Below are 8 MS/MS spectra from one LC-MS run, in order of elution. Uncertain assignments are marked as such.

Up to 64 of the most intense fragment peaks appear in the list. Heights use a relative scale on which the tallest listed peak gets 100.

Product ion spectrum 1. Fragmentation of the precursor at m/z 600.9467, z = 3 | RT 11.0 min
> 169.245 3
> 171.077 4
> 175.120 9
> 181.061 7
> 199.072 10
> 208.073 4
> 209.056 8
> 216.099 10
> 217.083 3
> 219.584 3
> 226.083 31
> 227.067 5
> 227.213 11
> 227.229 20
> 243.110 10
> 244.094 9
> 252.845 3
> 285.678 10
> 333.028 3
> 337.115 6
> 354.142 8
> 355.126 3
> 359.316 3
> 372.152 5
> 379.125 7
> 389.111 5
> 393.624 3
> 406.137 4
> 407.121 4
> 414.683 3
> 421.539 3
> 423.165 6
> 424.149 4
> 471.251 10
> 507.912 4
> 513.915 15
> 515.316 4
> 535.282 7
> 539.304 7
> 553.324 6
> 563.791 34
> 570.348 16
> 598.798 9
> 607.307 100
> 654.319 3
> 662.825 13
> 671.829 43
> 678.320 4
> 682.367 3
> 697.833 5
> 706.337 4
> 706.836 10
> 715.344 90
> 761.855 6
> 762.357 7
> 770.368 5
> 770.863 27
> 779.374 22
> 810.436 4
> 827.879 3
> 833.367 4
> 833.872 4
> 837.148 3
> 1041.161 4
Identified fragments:
m/z 175.120: y1+
m/z 570.348: y4+
m/z 285.678: y4++
m/z 471.251: y7++
m/z 535.282: y8++
m/z 563.791: y9++
m/z 607.307: y10++
m/z 671.829: y11++
m/z 715.344: y12++
m/z 779.374: y13++
m/z 244.094: b2+
m/z 372.152: b3+
m/z 553.324: y4-NH3+
m/z 682.367: y5-NH3+
m/z 598.798: y10-NH3++
m/z 662.825: y11-H2O++
m/z 706.337: y12-H2O++
m/z 706.836: y12-NH3++
m/z 770.368: y13-H2O++
m/z 770.863: y13-NH3++
m/z 827.879: y14-NH3++
m/z 226.083: b2-H2O+
m/z 227.067: b2-NH3+
m/z 354.142: b3-H2O+
m/z 355.126: b3-NH3+
m/z 216.099: a2+
m/z 199.072: internal SE-H2O
m/z 217.083: internal SE
m/z 243.110: internal NQ
Suggested sequence: ENQSESGQNQEPR(+14.02)QR, probability 0.85
Intensity explained: 73% | From protein: Y-box-binding protein 1 (ybx1, B5DE31) | Order taken from the database: E1-N2, N9-E11, P12-Q14

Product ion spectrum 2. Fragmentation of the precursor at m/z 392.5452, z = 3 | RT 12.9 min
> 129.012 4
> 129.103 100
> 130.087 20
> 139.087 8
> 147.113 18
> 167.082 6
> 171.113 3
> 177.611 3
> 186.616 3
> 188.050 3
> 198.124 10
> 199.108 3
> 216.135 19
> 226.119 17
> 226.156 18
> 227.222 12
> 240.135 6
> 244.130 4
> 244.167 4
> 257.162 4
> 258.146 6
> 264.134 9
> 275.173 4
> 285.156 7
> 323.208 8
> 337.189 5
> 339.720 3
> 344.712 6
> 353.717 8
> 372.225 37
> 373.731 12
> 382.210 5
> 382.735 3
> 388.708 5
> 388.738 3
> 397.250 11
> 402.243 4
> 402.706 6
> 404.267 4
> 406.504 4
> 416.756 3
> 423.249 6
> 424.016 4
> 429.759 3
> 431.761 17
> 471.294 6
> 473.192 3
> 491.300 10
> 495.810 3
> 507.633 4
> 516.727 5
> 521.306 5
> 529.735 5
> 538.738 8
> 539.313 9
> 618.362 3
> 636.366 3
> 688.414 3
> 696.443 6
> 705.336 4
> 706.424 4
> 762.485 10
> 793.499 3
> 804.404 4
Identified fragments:
m/z 147.113: y1+
m/z 275.173: y2+
m/z 372.225: y3+
m/z 186.616: y3++
m/z 471.294: y4+
m/z 696.443: y6+
m/z 793.499: y7+
m/z 397.250: y7++
m/z 216.135: b2+
m/z 705.336: b6+
m/z 804.404: b7+
m/z 402.706: b7++
m/z 129.103: y1-H2O+
m/z 130.087: y1-NH3+
m/z 257.162: y2-H2O+
m/z 258.146: y2-NH3+
m/z 388.738: y7-NH3++
m/z 431.761: y8-H3PO4++
m/z 495.810: y9-H3PO4++
m/z 198.124: b2-H2O+
m/z 199.108: b2-NH3+
m/z 285.156: b3-H3PO4+
m/z 382.210: b4-H3PO4+
m/z 240.135: b5-H3PO4++
m/z 706.424: b7-H3PO4+
m/z 353.717: b7-H3PO4++
m/z 402.243: b8-H3PO4++
m/z 323.208: internal PPK
Suggested sequence: SKS(+79.97)PPKVPQK, probability 0.99
Intensity explained: 60% | Order taken from the database: S1-K2, P5-K6

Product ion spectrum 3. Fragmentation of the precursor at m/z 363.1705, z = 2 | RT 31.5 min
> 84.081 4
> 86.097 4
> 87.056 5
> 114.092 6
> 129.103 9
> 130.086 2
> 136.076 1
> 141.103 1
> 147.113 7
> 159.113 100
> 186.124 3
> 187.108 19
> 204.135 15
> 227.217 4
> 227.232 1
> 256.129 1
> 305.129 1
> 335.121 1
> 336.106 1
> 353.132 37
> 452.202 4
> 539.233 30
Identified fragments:
m/z 147.113: y1+
m/z 204.135: y2+
m/z 353.132: y3+
m/z 452.202: y4+
m/z 539.233: y5+
m/z 187.108: b2+
m/z 129.103: y1-H2O+
m/z 130.086: y1-NH3+
m/z 186.124: y2-H2O+
m/z 335.121: y3-H2O+
m/z 336.106: y3-NH3+
m/z 256.129: b3-H2O+
m/z 159.113: a2+
m/z 84.081: imm K-NH3
Suggested sequence: SVSVC[+45.9877]GK, probability 0.90
From protein: Biphenyl hydrolase like (bphl, A0A0G2KLD8)

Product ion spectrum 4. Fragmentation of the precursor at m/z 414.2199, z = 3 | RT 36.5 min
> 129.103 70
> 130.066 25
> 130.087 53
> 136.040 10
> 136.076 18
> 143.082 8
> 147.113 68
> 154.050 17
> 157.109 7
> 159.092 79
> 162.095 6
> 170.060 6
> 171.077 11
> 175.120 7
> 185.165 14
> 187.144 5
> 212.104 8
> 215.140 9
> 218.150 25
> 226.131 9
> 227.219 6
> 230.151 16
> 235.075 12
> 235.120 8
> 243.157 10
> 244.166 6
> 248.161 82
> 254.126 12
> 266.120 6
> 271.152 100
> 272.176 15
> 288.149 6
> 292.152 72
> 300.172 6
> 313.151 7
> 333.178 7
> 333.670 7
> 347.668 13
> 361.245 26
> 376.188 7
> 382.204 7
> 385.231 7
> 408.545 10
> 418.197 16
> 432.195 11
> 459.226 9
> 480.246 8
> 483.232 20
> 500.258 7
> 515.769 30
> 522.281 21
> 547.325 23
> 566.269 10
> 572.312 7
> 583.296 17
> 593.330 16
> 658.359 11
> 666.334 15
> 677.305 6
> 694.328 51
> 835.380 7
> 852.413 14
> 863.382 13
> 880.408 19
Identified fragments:
m/z 147.113: y1+
m/z 248.161: y2+
m/z 361.245: y3+
m/z 547.325: y4+
m/z 271.152: b2+
m/z 483.232: b4+
m/z 566.269: b5+
m/z 694.328: b6+
m/z 347.668: b6++
m/z 880.408: b7+
m/z 129.103: y1-H2O+
m/z 130.087: y1-NH3+
m/z 230.151: y2-H2O+
m/z 658.359: y5-NH3+
m/z 254.126: b2-NH3+
m/z 677.305: b6-NH3+
m/z 863.382: b7-NH3+
m/z 432.195: b7-NH3++
m/z 243.157: a2+
m/z 666.334: a6+
m/z 852.413: a7+
m/z 408.545: p-NH3+++
m/z 187.144: internal IT-CO
m/z 212.104: internal NP
m/z 215.140: internal IT
m/z 272.176: internal WI-CO
m/z 300.172: internal WI
m/z 159.092: imm W
Suggested sequence: RNPDT(-18.01)QWITK, probability 0.90
Intensity explained: 63% | From protein: Ribosomal protein L15 (rpl15, Q6DHS3) | Order taken from the database: R1-N2, P3-D4

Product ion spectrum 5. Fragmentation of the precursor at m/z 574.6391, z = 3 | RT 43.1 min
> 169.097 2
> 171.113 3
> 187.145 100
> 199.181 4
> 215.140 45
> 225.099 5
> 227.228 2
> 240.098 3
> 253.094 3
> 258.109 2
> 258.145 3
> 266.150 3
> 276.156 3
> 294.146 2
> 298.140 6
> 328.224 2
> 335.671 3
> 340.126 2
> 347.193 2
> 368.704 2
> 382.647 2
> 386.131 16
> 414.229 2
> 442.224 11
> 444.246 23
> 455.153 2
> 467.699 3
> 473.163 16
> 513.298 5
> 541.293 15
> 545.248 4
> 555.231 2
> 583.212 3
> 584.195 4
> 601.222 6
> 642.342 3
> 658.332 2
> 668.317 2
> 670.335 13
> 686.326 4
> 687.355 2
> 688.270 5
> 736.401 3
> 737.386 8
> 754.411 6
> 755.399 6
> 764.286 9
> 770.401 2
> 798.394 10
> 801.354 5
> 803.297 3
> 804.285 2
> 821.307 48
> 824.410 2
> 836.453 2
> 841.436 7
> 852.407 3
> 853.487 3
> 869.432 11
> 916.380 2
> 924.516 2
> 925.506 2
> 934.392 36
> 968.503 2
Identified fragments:
m/z 276.156: y2+
m/z 347.193: y3+
m/z 444.246: y4+
m/z 754.411: y7+
m/z 853.487: y8+
m/z 924.516: y9+
m/z 442.224: b4+
m/z 541.293: b5+
m/z 670.335: b6+
m/z 335.671: b6++
m/z 798.394: b7+
m/z 869.432: b8+
m/z 968.503: b9+
m/z 258.145: y2-H2O+
m/z 736.401: y7-H2O+
m/z 737.386: y7-NH3+
m/z 368.704: y7-H2O++
m/z 836.453: y8-NH3+
m/z 852.407: b8-NH3+
m/z 414.229: a4+
m/z 513.298: a5+
m/z 642.342: a6+
m/z 770.401: a7+
m/z 841.436: a8+
m/z 298.140: internal PAE
Suggested sequence: RGPMVEQAVQT(-18.01)VPAEK, probability 0.85
Intensity explained: 29% | From protein: Zgc:55673 protein (lsm14b, A8E580) | Order taken from the database: R1-M4, Q10-V12, E15-K16

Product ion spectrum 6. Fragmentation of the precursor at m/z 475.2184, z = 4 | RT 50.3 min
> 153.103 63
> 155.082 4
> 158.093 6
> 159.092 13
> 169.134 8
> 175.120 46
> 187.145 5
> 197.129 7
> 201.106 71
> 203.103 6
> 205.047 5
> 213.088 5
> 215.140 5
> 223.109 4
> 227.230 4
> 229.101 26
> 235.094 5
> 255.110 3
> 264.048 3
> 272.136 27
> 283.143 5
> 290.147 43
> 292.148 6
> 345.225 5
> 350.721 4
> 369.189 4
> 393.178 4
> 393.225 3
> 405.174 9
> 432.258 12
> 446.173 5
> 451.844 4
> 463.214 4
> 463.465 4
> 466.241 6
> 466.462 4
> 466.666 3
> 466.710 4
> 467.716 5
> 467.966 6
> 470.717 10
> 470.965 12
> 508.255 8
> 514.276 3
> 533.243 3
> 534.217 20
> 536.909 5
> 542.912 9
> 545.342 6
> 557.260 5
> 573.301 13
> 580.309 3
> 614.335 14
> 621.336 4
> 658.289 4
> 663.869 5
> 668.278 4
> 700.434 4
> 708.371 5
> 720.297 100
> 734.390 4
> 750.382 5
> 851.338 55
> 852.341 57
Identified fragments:
m/z 175.120: y1+
m/z 345.225: y3+
m/z 432.258: y4+
m/z 545.342: y5+
m/z 393.178: y7++
m/z 542.912: y14+++
m/z 272.136: b2+
m/z 369.189: b3+
m/z 557.260: b9++
m/z 451.844: b11+++
m/z 158.093: y1-NH3+
m/z 255.110: b2-NH3+
m/z 470.717: p-H2O++++
m/z 470.965: p-NH3++++
Suggested sequence: RDPFNDRPDSDLSAVR and a calcium ion in place of two protons (+37.947 Da), position not fixed by the fragments, probability 0.40

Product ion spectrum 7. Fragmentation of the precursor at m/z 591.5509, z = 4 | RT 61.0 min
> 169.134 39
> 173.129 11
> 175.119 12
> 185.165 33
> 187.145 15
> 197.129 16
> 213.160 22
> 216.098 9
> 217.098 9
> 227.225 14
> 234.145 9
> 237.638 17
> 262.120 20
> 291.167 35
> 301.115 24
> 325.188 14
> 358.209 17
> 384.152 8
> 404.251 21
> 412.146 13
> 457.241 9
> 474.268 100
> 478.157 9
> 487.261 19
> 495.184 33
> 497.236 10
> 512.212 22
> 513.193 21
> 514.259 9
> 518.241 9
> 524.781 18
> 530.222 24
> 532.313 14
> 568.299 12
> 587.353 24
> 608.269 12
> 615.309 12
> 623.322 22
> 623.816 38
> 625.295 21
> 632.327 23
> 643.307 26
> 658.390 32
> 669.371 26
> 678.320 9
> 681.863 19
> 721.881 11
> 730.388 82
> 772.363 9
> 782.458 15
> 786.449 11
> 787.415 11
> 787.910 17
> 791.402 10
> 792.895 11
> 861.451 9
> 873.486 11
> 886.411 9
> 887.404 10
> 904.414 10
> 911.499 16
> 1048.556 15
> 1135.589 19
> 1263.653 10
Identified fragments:
m/z 234.145: y2+
m/z 291.167: y3+
m/z 404.251: y4+
m/z 532.313: y5+
m/z 669.371: y6+
m/z 782.458: y7+
m/z 911.499: y8+
m/z 1048.556: y9+
m/z 524.781: y9++
m/z 1135.589: y10+
m/z 568.299: y10++
m/z 1263.653: y11+
m/z 632.327: y11++
m/z 681.863: y12++
m/z 730.388: y13++
m/z 487.261: y13+++
m/z 787.415: y14++
m/z 301.115: b3+
m/z 530.222: b5+
m/z 643.307: b6+
m/z 904.414: b8+
m/z 623.322: y11-H2O++
m/z 623.816: y11-NH3++
m/z 721.881: y13-NH3++
m/z 412.146: b4-NH3+
m/z 512.212: b5-H2O+
m/z 513.193: b5-NH3+
m/z 625.295: b6-H2O+
m/z 772.363: b7-H2O+
m/z 886.411: b8-H2O+
m/z 216.098: a2+
m/z 615.309: a6+
m/z 169.134: internal PV-CO
m/z 197.129: internal PV
m/z 262.120: internal FN
m/z 325.188: internal PVQ
m/z 678.320: internal PVQSHE
m/z 787.910: y14++ iso1
Suggested sequence: QN(+0.98)GQTLFNPVQSHEIHQIGSK, probability 0.95
Intensity explained: 62% | From protein: POU domain, class 6, transcription factor 2 isoform X1 (si:ch211-146l10.8, A0A140LFX8) | Order taken from the database: Q1-G3, Q4-T5, S20-K21

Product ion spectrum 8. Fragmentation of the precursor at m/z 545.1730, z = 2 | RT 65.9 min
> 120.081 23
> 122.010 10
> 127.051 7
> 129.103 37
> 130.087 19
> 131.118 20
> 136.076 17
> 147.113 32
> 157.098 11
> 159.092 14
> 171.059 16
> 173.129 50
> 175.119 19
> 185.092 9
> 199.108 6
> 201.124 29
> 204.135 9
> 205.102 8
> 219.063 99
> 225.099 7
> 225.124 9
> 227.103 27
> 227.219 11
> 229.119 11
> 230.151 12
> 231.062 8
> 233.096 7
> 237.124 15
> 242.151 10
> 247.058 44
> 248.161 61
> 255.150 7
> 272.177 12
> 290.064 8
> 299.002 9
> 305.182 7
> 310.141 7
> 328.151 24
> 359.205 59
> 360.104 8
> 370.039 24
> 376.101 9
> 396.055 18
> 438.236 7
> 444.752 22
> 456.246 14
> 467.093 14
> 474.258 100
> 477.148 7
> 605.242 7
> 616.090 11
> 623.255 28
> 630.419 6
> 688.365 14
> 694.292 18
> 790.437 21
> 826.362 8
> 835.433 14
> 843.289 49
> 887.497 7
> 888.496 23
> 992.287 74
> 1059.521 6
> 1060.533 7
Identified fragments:
m/z 147.113: y1+
m/z 248.161: y2+
m/z 474.258: y4+
m/z 623.255: y5+
m/z 694.292: y6+
m/z 843.289: y7+
m/z 992.287: y8+
m/z 247.058: b2+
m/z 396.055: b3+
m/z 467.093: b4+
m/z 616.090: b5+
m/z 129.103: y1-H2O+
m/z 130.087: y1-NH3+
m/z 230.151: y2-H2O+
m/z 456.246: y4-H2O+
m/z 229.119: y4-NH3++
m/z 605.242: y5-H2O+
m/z 219.063: a2+
m/z 199.108: internal PE-CO
m/z 227.103: internal PE
m/z 299.002: internal C[+45.9877]C[+45.9877]
m/z 310.141: internal PET-H2O
m/z 328.151: internal PET
m/z 370.039: internal C[+45.9877]C[+45.9877]A
m/z 376.101: internal C[+45.9877]PE
m/z 477.148: internal C[+45.9877]PET
Suggested sequence: PC[+45.9877]C[+45.9877]AC[+45.9877]PETK, probability 0.90
From protein: Cytochrome c oxidase copper chaperone (cox17, Q66I53)

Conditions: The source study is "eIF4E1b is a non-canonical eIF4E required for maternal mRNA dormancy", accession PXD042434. Organism: Danio rerio. Cleaved with trypsin. Ions fragmented via HCD.